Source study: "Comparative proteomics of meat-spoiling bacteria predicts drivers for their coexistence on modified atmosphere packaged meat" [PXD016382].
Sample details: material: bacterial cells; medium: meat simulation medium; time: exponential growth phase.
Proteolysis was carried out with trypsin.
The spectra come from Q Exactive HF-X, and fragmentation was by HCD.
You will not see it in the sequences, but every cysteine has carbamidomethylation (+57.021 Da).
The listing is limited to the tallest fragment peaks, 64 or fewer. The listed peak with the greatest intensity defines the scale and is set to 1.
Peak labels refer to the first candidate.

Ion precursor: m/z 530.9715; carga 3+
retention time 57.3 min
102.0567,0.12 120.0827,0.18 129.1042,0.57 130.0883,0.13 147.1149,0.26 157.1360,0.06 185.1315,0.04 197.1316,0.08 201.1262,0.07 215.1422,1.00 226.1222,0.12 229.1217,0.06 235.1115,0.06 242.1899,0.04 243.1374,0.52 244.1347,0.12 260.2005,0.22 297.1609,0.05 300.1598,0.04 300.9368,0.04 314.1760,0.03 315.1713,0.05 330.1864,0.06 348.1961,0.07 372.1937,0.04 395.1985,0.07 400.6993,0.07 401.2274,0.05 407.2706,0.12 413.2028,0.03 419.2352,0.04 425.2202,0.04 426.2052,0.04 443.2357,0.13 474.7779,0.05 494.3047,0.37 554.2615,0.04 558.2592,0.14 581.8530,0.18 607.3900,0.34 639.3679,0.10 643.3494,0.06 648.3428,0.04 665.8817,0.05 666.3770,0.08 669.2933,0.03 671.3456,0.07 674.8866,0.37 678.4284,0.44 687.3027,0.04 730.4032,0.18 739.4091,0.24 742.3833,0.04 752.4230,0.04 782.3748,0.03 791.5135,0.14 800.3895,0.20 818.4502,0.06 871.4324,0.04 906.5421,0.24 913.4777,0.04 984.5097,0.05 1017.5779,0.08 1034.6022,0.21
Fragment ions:
147.1149: y(1)
260.2005: y(2)
407.2706: y(3)
494.3047: y(4)
607.3900: y(5)
678.4284: y(6)
791.5135: y(7)
906.5421: y(8)
1034.6022: y(9)
581.8530: y(10)++
639.3679: y(11)++
674.8866: y(12)++
739.4091: y(13)++
243.1374: b(2)
314.1760: b(3)
800.3895: b(7)
400.6993: b(7)++
913.4777: b(8)
984.5097: b(9)
129.1042: y(1)-H2O
130.0883: y(1)-NH3
242.1899: y(2)-H2O
1017.5779: y(9)-NH3
665.8817: y(12)-H2O++
666.3770: y(12)-NH3++
730.4032: y(13)-H2O++
782.3748: b(7)-H2O
215.1422: a(2)
157.1360: int(LA-CO)
185.1315: int(LA)
201.1262: int(LS)
229.1217: int(DL)
235.1115: int(SF)
244.1347: int(DK)
300.1598: int(DLA)
315.1713: int(ADK)
330.1864: int(LSF-H2O)
348.1961: int(LSF)
372.1937: int(DKQ)
419.2352: int(ALSF)
102.0567: imm E
120.0827: imm F
Top candidate: LEADKQDLALSFLK
Estimated probability: 99%
Molecular formula: C72H119N17O23
Error: +16.4 ppm
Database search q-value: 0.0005
Source protein: Phosphoglycerate kinase (pgk, A0A1D2KJJ8)
Taxon: Brochothrix thermosphacta
Precursor neutral mass: 1589.893 Da
Order not fixed by the main ion series: none